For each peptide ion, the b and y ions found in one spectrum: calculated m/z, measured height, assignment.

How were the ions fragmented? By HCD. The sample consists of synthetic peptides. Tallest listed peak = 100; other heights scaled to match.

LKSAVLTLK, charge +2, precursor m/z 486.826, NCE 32
147.1128 33 y(1)
242.1863 17 b(2)
260.1969 11 y(2)
329.2183 3 b(3)
361.2445 11 y(3)
430.2842 22 y(8)++
474.3286 8 y(4)
573.3970 6 y(5)
644.4341 11 y(6)
713.4556 11 b(7)
731.4662 100 y(7)
859.5612 7 y(8)

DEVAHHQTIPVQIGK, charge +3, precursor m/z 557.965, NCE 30
147.1128 4 y(1)
204.1343 11 y(2)
245.0768 39 b(2)
317.2183 10 y(3)
321.2027 25 y(6)++
344.1452 7 b(3)
409.1830 16 b(7)++
445.2769 9 y(4)
459.7068 42 b(8)++
516.2489 10 b(9)++
544.3453 5 y(5)
560.8273 11 y(10)++
564.7753 2 b(10)++
614.3094 2 b(11)++
629.3568 12 y(11)++
641.3981 100 y(6)
664.8753 15 y(12)++
678.3387 3 b(12)++
689.3002 7 b(6)
714.4095 25 y(13)++
754.4822 6 y(7)
817.3588 4 b(7)
855.5298 8 y(8)
918.4064 9 b(8)
983.5884 5 y(9)
1031.4905 6 b(9)
1120.6473 4 y(10)

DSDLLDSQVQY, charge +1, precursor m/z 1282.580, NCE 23
310.1397 6 y(2)
318.0932 2 b(3)
409.2082 3 y(3)
431.1772 8 b(4)
537.2667 8 y(4)
544.2613 15 b(5)
624.2988 9 y(5)
659.2883 12 b(6)
739.3257 7 y(6)
746.3203 11 b(7)
852.4098 6 y(7)
874.3788 41 b(8)
965.4938 2 y(8)
973.4473 100 b(9)
1080.5208 1 y(9)
1101.5059 25 b(10)

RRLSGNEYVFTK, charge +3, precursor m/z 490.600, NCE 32
147.1128 26 y(1)
157.1084 1 b(2)++
248.1605 25 y(2)
342.6986 4 b(6)++
395.2289 10 y(3)
407.2199 64 b(7)++
488.7516 98 b(8)++
494.2973 3 y(4)
538.2858 100 b(9)++
611.8200 54 b(10)++
657.3607 3 y(5)
662.3439 12 b(11)++
684.3900 1 b(6)
813.4326 1 b(7)
976.4959 4 b(8)
1075.5643 4 b(9)

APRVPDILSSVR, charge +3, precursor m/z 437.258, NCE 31
175.1190 10 y(1)
261.1634 2 b(5)++
274.1874 3 y(2)
281.1714 1 y(5)++
318.6768 8 b(6)++
325.1983 3 b(3)
361.2194 23 y(3)
375.2189 1 b(7)++
424.2667 6 b(4)
448.2514 95 y(4)
561.3355 41 y(5)
571.3380 2 y(10)++
619.8644 5 y(11)++
636.3464 100 b(6)
674.4196 4 y(6)
749.4304 41 b(7)
789.4465 2 y(7)
862.5145 1 b(8)

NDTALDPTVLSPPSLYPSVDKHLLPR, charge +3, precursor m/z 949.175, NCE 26
175.1190 7 y(1)
230.0771 29 b(2)
272.1717 7 y(2)
331.1248 14 b(3)
402.1619 24 b(4)
515.2460 15 b(5)
581.3406 7 y(10)++
630.2729 29 b(6)
635.3987 8 y(5)
763.4937 8 y(6)
811.4567 8 y(14)++
859.9830 93 y(15)++
903.4991 42 y(16)++
927.4418 7 b(9)
960.0411 31 y(17)++
1009.5753 8 y(18)++
1040.5259 7 b(10)
1108.6255 100 y(20)++
1161.6738 17 y(10)
1166.1390 42 y(21)++
1222.6810 14 y(22)++
1258.1996 8 y(23)++
1324.7372 7 y(11)
1718.9589 12 y(15)

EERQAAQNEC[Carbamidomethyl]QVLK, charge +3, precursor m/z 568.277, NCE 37
147.1128 64 y(1)
259.0925 2 b(2)
260.1969 51 y(2)
272.1297 5 b(4)++
307.6483 9 b(5)++
324.1809 2 y(5)++
359.2653 29 y(3)
415.1936 28 b(3)
464.2176 2 b(8)++
487.3239 17 y(4)
528.7389 6 b(9)++
543.2521 36 b(4)
614.2892 82 b(5)
647.3545 56 y(5)
685.3264 100 b(6)
722.8699 3 y(12)++
776.3971 29 y(6)
787.3912 4 y(13)++
813.3849 35 b(7)
890.4400 44 y(7)
927.4279 12 b(8)
1018.4986 5 y(8)
1056.4705 5 b(9)
1216.5011 2 b(10)
1344.5597 2 b(11)

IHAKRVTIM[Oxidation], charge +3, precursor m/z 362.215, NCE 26
166.0532 88 y(1)
251.1503 62 b(2)
279.1373 6 y(2)
322.1874 10 b(3)
353.2296 2 b(6)++
403.7534 100 b(7)++
417.7469 35 y(7)++
460.2954 100 b(8)++
486.2764 79 y(8)++
763.4495 4 y(6)
806.4995 19 b(7)
834.4866 4 y(7)

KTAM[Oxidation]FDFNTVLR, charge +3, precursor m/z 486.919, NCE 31
175.1190 40 y(1)
194.1394 3 y(3)++
224.6149 7 b(4)++
230.1499 6 b(2)
244.6632 3 y(4)++
288.2030 79 y(2)
298.1490 2 b(5)++
301.1870 9 b(3)
355.6625 10 b(6)++
387.2714 73 y(3)
448.2224 40 b(4)
488.3191 91 y(4)
536.7421 3 b(9)++
595.2908 25 b(5)
602.3621 72 y(5)
710.3178 100 b(6)
749.4304 22 y(6)
857.3862 24 b(7)
864.4574 3 y(7)
971.4291 9 b(8)
1072.4768 3 b(9)

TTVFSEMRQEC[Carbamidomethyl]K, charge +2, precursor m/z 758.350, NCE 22
147.1128 19 y(1)
203.1026 18 b(2)
302.1711 20 b(3)
307.1435 100 y(2)
449.2395 12 b(4)
564.2446 12 y(4)
605.2820 11 b(10)++
607.7682 60 y(9)++
657.3025 74 y(10)++
685.2974 28 b(11)++
707.8263 27 y(11)++
720.3458 18 y(5)
851.3862 33 y(6)
952.4557 11 b(8)
980.4288 14 y(7)
1067.4608 44 y(8)
1080.5143 9 b(9)
1209.5569 79 b(10)
1214.5293 41 y(9)
1313.5977 14 y(10)
1369.5875 19 b(11)

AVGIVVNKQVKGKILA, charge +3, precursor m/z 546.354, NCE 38
171.1128 100 b(2)
228.1343 54 b(3)
341.2183 14 b(4)
444.3181 10 y(4)
549.8533 25 y(10)++
599.3875 36 y(11)++
629.4344 22 y(6)
648.9218 37 y(12)++
733.9745 39 y(14)++
984.6564 10 y(9)
1098.6993 23 y(10)
1197.7678 10 y(11)

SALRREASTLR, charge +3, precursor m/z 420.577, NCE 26
159.0764 13 b(2)
175.1190 27 y(1)
288.2030 3 y(2)
292.6850 12 b(5)++
357.2063 23 b(6)++
389.2507 6 y(3)
392.7249 3 b(7)++
416.7354 9 y(7)++
428.2616 2 b(4)
436.2408 3 b(8)++
476.2827 19 y(4)
486.7647 35 b(9)++
494.7859 2 y(8)++
543.3067 100 b(10)++
547.3198 21 y(5)
551.3280 3 y(9)++
676.3624 8 y(6)

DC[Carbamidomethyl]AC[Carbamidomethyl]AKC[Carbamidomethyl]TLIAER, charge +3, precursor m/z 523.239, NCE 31
175.1190 23 y(1)
244.6450 6 y(4)++
276.0649 31 b(2)
304.1616 7 y(2)
347.1020 7 b(3)
353.6360 1 b(6)++
375.1987 64 y(3)
431.7262 1 y(7)++
433.6513 2 b(7)++
484.1752 4 b(8)++
488.2827 100 y(4)
495.7737 12 y(8)++
507.1326 4 b(4)
531.2922 10 y(9)++
578.1697 6 b(5)
601.3668 27 y(5)
611.3076 34 y(10)++
646.8261 75 y(11)++
702.4145 18 y(6)
706.2647 2 b(6)
862.4451 22 y(7)
866.2953 4 b(7)
967.3430 11 b(8)
990.5401 5 y(8)
1061.5771 5 y(9)
1080.4271 5 b(9)

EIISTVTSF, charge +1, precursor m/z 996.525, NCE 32
166.0863 7 y(1)
243.1339 100 b(2)
253.1183 12 y(2)
354.1660 14 y(3)
356.2180 52 b(3)
443.2500 13 b(4)
453.2344 2 y(4)
544.2977 4 b(5)
643.3661 2 b(6)
744.4138 2 b(7)